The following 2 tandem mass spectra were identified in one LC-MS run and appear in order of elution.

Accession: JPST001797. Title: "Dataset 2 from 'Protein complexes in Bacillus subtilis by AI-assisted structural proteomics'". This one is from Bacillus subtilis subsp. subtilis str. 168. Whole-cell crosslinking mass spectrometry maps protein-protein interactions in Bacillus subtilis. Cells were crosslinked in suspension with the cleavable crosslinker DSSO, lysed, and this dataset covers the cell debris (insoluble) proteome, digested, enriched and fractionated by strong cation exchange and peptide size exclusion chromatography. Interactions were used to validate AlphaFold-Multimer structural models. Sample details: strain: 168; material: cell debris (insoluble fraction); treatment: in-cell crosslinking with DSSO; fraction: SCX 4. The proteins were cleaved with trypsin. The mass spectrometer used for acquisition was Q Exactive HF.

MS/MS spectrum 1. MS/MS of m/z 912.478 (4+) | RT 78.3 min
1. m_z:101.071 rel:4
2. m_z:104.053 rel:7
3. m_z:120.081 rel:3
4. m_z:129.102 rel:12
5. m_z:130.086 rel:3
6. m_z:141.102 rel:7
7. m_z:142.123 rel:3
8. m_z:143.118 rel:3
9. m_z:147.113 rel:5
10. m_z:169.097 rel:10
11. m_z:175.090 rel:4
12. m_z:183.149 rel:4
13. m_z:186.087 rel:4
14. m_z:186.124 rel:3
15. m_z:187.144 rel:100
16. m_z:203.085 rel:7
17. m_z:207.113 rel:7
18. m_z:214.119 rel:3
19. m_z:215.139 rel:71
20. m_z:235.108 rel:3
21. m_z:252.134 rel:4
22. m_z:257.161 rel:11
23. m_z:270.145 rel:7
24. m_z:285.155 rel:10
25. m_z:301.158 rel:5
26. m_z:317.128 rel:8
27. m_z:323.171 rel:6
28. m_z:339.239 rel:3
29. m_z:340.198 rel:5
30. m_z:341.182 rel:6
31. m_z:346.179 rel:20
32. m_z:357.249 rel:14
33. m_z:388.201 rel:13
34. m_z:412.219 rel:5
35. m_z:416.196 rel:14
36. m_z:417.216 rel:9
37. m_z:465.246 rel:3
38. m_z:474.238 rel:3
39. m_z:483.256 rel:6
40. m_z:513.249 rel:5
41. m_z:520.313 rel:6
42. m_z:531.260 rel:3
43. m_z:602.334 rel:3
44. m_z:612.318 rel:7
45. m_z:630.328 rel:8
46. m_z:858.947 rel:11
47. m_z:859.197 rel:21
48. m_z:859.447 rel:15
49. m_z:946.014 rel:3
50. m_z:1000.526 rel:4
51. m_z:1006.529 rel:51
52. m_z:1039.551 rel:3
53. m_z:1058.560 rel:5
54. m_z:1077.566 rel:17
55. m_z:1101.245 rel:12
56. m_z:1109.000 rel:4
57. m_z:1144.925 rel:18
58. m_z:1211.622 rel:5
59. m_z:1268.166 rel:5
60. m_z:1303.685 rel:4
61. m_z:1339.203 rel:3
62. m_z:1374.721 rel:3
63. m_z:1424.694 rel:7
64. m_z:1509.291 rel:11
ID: TIMAGGVPATAAALDTVTDKPLKPDSDETFIYPIK (very likely, 90%)
Protein: PTS system glucosamine-specific EIICBA component (gamP, P39816)
Peak assignments:
1. m_z:101.071 rel:4 annotation:?
2. m_z:104.053 rel:7 annotation:immonium M
3. m_z:120.081 rel:3 annotation:immonium F
4. m_z:129.102 rel:12 annotation:y1-H2O
5. m_z:130.086 rel:3 annotation:y1-NH3
6. m_z:141.102 rel:7 annotation:internal PA-CO
7. m_z:142.123 rel:3 annotation:?
8. m_z:143.118 rel:3 annotation:?
9. m_z:147.113 rel:5 annotation:y1
10. m_z:169.097 rel:10 annotation:internal PA
11. m_z:175.090 rel:4 annotation:internal MA-CO
12. m_z:183.149 rel:4 annotation:?
13. m_z:186.087 rel:4 annotation:internal AGG
14. m_z:186.124 rel:3 annotation:?
15. m_z:187.144 rel:100 annotation:a2
16. m_z:203.085 rel:7 annotation:internal MA
17. m_z:207.113 rel:7 annotation:?
18. m_z:214.119 rel:3 annotation:internal GGV
19. m_z:215.139 rel:71 annotation:b2
20. m_z:235.108 rel:3 annotation:?
21. m_z:252.134 rel:4 annotation:internal PAT-H2O
22. m_z:257.161 rel:11 annotation:?
23. m_z:270.145 rel:7 annotation:internal PAT
24. m_z:285.155 rel:10 annotation:internal AGGV
25. m_z:301.158 rel:5 annotation:?
26. m_z:317.128 rel:8 annotation:internal MAGG
27. m_z:323.171 rel:6 annotation:?
28. m_z:339.239 rel:3 annotation:y3-H2O
29. m_z:340.198 rel:5 annotation:?
30. m_z:341.182 rel:6 annotation:internal DKP
31. m_z:346.179 rel:20 annotation:b3
32. m_z:357.249 rel:14 annotation:y3
33. m_z:388.201 rel:13 annotation:?
34. m_z:412.219 rel:5 annotation:internal PATAA
35. m_z:416.196 rel:14 annotation:?
36. m_z:417.216 rel:9 annotation:b4
37. m_z:465.246 rel:3 annotation:?
38. m_z:474.238 rel:3 annotation:b5
39. m_z:483.256 rel:6 annotation:internal PATAAA
40. m_z:513.249 rel:5 annotation:b6-H2O
41. m_z:520.313 rel:6 annotation:y4
42. m_z:531.260 rel:3 annotation:b6
43. m_z:602.334 rel:3 annotation:a7
44. m_z:612.318 rel:7 annotation:b7-H2O
45. m_z:630.328 rel:8 annotation:b7
46. m_z:858.947 rel:11 annotation:y33++++
47. m_z:859.197 rel:21 annotation:y33++++ iso1
48. m_z:859.447 rel:15 annotation:y33++++ iso2
49. m_z:946.014 rel:3 annotation:y16++
50. m_z:1000.526 rel:4 annotation:?
51. m_z:1006.529 rel:51 annotation:y28+++
52. m_z:1039.551 rel:3 annotation:y29+++
53. m_z:1058.560 rel:5 annotation:y30+++
54. m_z:1077.566 rel:17 annotation:y31+++
55. m_z:1101.245 rel:12 annotation:y32+++
56. m_z:1109.000 rel:4 annotation:?
57. m_z:1144.925 rel:18 annotation:y33+++
58. m_z:1211.622 rel:5 annotation:y21++
59. m_z:1268.166 rel:5 annotation:y22++
60. m_z:1303.685 rel:4 annotation:y23++
61. m_z:1339.203 rel:3 annotation:y24++
62. m_z:1374.721 rel:3 annotation:y25++
63. m_z:1424.694 rel:7 annotation:y12
64. m_z:1509.291 rel:11 annotation:y28++

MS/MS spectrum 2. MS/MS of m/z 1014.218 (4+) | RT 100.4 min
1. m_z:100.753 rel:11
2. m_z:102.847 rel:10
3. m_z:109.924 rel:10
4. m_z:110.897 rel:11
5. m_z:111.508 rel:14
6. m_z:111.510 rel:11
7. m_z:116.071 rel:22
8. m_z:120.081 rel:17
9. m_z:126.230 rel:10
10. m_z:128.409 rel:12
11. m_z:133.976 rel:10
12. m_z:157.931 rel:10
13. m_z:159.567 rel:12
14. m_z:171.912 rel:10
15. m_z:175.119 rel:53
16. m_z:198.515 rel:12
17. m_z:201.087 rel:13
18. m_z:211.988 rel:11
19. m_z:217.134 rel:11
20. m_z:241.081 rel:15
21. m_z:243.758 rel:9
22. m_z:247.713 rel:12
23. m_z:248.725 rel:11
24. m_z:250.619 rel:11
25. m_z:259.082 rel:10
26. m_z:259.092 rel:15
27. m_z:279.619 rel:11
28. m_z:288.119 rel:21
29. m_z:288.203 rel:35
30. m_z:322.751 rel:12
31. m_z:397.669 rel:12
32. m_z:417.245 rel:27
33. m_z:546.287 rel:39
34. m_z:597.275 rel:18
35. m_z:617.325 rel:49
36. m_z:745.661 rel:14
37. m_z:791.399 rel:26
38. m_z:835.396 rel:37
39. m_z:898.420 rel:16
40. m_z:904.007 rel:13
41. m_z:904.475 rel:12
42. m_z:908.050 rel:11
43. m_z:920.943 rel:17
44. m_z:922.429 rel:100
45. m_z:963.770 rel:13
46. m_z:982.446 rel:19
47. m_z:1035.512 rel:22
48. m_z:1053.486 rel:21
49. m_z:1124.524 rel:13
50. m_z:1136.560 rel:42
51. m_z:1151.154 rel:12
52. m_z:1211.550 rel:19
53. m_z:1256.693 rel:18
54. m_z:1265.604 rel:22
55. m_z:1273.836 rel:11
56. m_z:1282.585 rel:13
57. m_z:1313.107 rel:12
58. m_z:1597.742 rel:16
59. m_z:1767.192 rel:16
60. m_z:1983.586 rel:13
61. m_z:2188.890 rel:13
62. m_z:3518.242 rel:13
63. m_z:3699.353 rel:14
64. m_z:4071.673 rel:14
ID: ESSAHIQDIAASAEEQLASM[Oxidation]EEISSSAETLSSMAEELR (very likely, 90%)
Protein: Methyl-accepting chemotaxis protein McpA (mcpA, P39214)
Peak assignments:
1. m_z:100.753 rel:11 annotation:?
2. m_z:102.847 rel:10 annotation:?
3. m_z:109.924 rel:10 annotation:?
4. m_z:110.897 rel:11 annotation:?
5. m_z:111.508 rel:14 annotation:?
6. m_z:111.510 rel:11 annotation:?
7. m_z:116.071 rel:22 annotation:?
8. m_z:120.081 rel:17 annotation:?
9. m_z:126.230 rel:10 annotation:?
10. m_z:128.409 rel:12 annotation:?
11. m_z:133.976 rel:10 annotation:?
12. m_z:157.931 rel:10 annotation:?
13. m_z:159.567 rel:12 annotation:?
14. m_z:171.912 rel:10 annotation:?
15. m_z:175.119 rel:53 annotation:y1
16. m_z:198.515 rel:12 annotation:?
17. m_z:201.087 rel:13 annotation:?
18. m_z:211.988 rel:11 annotation:?
19. m_z:217.134 rel:11 annotation:?
20. m_z:241.081 rel:15 annotation:?
21. m_z:243.758 rel:9 annotation:?
22. m_z:247.713 rel:12 annotation:?
23. m_z:248.725 rel:11 annotation:?
24. m_z:250.619 rel:11 annotation:?
25. m_z:259.082 rel:10 annotation:?
26. m_z:259.092 rel:15 annotation:?
27. m_z:279.619 rel:11 annotation:?
28. m_z:288.119 rel:21 annotation:internal SAE
29. m_z:288.203 rel:35 annotation:y2
30. m_z:322.751 rel:12 annotation:?
31. m_z:397.669 rel:12 annotation:?
32. m_z:417.245 rel:27 annotation:y3
33. m_z:546.287 rel:39 annotation:y4
34. m_z:597.275 rel:18 annotation:b12-NH3++
35. m_z:617.325 rel:49 annotation:y5
36. m_z:745.661 rel:14 annotation:?
37. m_z:791.399 rel:26 annotation:?
38. m_z:835.396 rel:37 annotation:y7
39. m_z:898.420 rel:16 annotation:?
40. m_z:904.007 rel:13 annotation:?
41. m_z:904.475 rel:12 annotation:?
42. m_z:908.050 rel:11 annotation:?
43. m_z:920.943 rel:17 annotation:?
44. m_z:922.429 rel:100 annotation:y8
45. m_z:963.770 rel:13 annotation:?
46. m_z:982.446 rel:19 annotation:?
47. m_z:1035.512 rel:22 annotation:y9
48. m_z:1053.486 rel:21 annotation:?
49. m_z:1124.524 rel:13 annotation:?
50. m_z:1136.560 rel:42 annotation:y10
51. m_z:1151.154 rel:12 annotation:?
52. m_z:1211.550 rel:19 annotation:?
53. m_z:1256.693 rel:18 annotation:?
54. m_z:1265.604 rel:22 annotation:y11
55. m_z:1273.836 rel:11 annotation:?
56. m_z:1282.585 rel:13 annotation:?
57. m_z:1313.107 rel:12 annotation:?
58. m_z:1597.742 rel:16 annotation:y15
59. m_z:1767.192 rel:16 annotation:?
60. m_z:1983.586 rel:13 annotation:?
61. m_z:2188.890 rel:13 annotation:?
62. m_z:3518.242 rel:13 annotation:?
63. m_z:3699.353 rel:14 annotation:?
64. m_z:4071.673 rel:14 annotation:?